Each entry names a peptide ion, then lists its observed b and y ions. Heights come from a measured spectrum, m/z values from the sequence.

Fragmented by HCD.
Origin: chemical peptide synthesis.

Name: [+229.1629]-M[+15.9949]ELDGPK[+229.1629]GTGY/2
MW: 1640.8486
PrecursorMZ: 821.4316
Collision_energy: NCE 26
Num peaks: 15
377.21 7 b(1)
506.25 8 b(2)
619.33 5 b(3)
623.35 13 b(7)^2
651.86 5 b(8)^2
702.38 12 b(9)^2
730.89 9 b(10)^2
734.36 75 b(4)
791.38 3 b(5)
851.48 6 y(6)
908.50 100 y(7)
1023.53 7 y(8)
1136.61 7 y(9)
1265.66 6 y(10)
1403.76 1 b(9)

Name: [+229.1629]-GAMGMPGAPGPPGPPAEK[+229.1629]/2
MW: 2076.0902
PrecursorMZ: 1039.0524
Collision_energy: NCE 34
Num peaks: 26
287.19 3 b(1)
358.23 12 b(2)
376.28 29 y(1)
489.27 16 b(3)
505.32 11 y(2)
539.81 4 y(9)^2
546.29 37 b(4)
588.33 24 y(10)^2
623.85 4 y(11)^2
673.41 9 y(4)
677.33 100 b(5)
700.89 18 y(13)^2
770.46 46 y(5)
827.48 19 y(6)
831.41 28 b(7)
902.44 96 b(8)
924.54 33 y(7)
1021.59 52 y(8)
1056.52 25 b(10)
1078.61 16 y(9)
1153.57 3 b(11)
1175.66 91 y(10)
1246.70 5 y(11)
1303.72 6 y(12)
1307.64 7 b(13)
1400.77 30 y(13)

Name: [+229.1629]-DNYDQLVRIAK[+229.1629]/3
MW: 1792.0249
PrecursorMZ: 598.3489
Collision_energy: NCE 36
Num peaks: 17
345.20 13 b(1)
376.28 18 y(1)
408.29 4 y(5)^2
447.31 28 y(2)
459.24 9 b(2)
528.86 100 y(7)^2
560.40 30 y(3)
586.37 6 y(8)^2
617.32 16 b(8)^2
622.30 10 b(3)
667.90 7 y(9)^2
709.39 8 b(10)^2
724.92 42 y(10)^2
737.33 82 b(4)
865.39 41 b(5)
978.47 24 b(6)
1077.54 6 b(7)

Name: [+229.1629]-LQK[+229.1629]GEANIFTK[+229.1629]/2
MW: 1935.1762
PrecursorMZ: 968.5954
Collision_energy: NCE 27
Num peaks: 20
343.25 50 b(1)
376.28 100 y(1)
471.31 27 b(2)
477.32 76 y(2)
624.39 82 y(3)
730.44 19 b(9)^2
733.44 28 y(9)^2
737.48 18 y(4)
780.96 34 b(10)^2
797.47 80 y(10)^2
828.57 64 b(3)
851.52 31 y(5)
922.56 61 y(6)
1014.63 47 b(5)
1085.67 28 b(6)
1108.62 41 y(8)
1199.71 33 b(7)
1312.80 30 b(8)
1459.87 28 b(9)
1560.92 25 b(10)

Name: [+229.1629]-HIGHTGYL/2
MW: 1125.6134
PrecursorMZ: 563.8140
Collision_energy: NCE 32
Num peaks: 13
132.10 3 y(1)
295.17 17 y(2)
337.70 40 b(4)^2
367.23 17 b(1)
388.22 40 b(5)^2
416.73 100 b(6)^2
453.23 6 y(4)
480.31 12 b(2)
498.27 63 b(7)^2
537.33 26 b(3)
590.29 5 y(5)
647.31 7 y(6)
674.39 33 b(4)

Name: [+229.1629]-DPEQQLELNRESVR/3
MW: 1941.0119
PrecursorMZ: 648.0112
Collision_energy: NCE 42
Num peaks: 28
175.12 81 y(1)
274.19 4 y(2)
323.69 3 y(5)^2
345.20 100 b(1)
361.22 20 y(3)
380.71 2 y(6)^2
437.25 15 y(7)^2
442.25 28 b(2)
490.26 12 y(4)
501.77 1 y(8)^2
558.31 5 y(9)^2
571.29 56 b(3)
622.34 2 y(10)^2
646.36 1 y(5)
686.37 11 y(11)^2
699.35 31 b(4)
750.89 3 y(12)^2
760.41 3 y(6)
791.41 7 b(11)^2
799.42 76 y(13)^2
827.41 19 b(5)
834.92 4 b(12)^2
873.49 3 y(7)
884.46 3 b(13)^2
940.49 3 b(6)
1002.53 2 y(8)
1069.54 4 b(7)
1296.66 3 b(9)

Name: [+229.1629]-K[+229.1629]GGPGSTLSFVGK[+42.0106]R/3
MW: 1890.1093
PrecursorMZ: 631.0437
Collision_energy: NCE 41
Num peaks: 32
175.12 76 y(1)
294.22 10 b(1)^2
322.73 14 b(2)^2
345.22 4 y(2)
351.24 43 b(3)^2
399.77 7 b(4)^2
402.25 31 y(3)
428.28 33 b(5)^2
471.79 57 b(6)^2
501.31 26 y(4)
522.32 100 b(7)^2
578.86 64 b(8)^2
587.43 17 b(1)
622.37 98 b(9)^2
644.45 10 b(2)
648.38 26 y(5)
695.91 19 b(10)^2
701.47 13 b(3)
735.41 67 y(6)
745.44 9 b(11)^2
773.95 4 b(12)^2
848.50 24 y(7)
855.55 4 b(5)
942.58 5 b(6)
949.55 18 y(8)
1036.58 13 y(9)
1043.62 5 b(7)
1093.60 12 y(10)
1190.65 15 y(11)
1243.74 6 b(9)
1247.67 8 y(12)
1304.70 30 y(13)

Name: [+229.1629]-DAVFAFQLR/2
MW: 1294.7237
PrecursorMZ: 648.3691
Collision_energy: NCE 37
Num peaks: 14
175.12 73 y(1)
288.20 12 y(2)
345.20 66 b(1)
416.23 53 b(2)
515.30 73 b(3)
563.33 9 y(4)
634.37 22 y(5)
662.37 75 b(4)
733.41 100 b(5)
781.44 26 y(6)
880.50 47 y(7)
951.54 65 y(8)
1008.54 19 b(7)
1121.62 8 b(8)

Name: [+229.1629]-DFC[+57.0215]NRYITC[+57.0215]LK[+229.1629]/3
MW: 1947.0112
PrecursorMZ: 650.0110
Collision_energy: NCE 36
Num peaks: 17
345.20 33 b(1)
376.28 44 y(1)
461.72 28 b(5)^2
489.36 28 y(2)
492.27 17 b(2)
591.85 6 y(7)^2
599.80 6 b(7)^2
649.39 100 y(3)
652.30 17 b(3)
728.88 6 y(9)^2
730.34 11 b(9)^2
750.44 61 y(4)
766.34 11 b(4)
786.88 6 b(10)^2
802.42 56 y(10)^2
863.52 22 y(5)
1026.59 22 y(6)